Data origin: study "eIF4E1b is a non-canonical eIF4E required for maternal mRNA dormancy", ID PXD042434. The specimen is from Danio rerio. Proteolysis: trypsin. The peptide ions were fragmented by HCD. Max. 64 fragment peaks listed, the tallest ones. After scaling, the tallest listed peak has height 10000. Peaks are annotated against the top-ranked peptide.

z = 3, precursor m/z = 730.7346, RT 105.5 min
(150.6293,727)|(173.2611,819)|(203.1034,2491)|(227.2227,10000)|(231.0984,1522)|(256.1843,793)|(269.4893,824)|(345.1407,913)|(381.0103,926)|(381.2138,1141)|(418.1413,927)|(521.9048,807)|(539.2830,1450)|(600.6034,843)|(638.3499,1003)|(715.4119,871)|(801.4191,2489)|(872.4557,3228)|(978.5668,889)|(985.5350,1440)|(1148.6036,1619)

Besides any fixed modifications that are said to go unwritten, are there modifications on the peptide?
None.

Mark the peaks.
{"381.21": "y3", "539.28": "y5", "638.35": "y6", "801.42": "y7", "872.46": "y8", "985.54": "y9", "1148.60": "y10", "231.10": "b2", "345.14": "b3", "203.10": "a2"}

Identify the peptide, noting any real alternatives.
#1 TENTKKVIQYLAYVASSFK: very strong, 99%

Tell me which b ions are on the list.
b2 and b3.

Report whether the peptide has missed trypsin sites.
Yes: after K5 and K6 (2 in all).

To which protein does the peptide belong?
Myosin-9a isoform X1 (myh9a, A0A8M2BD16), residues 179 to 197.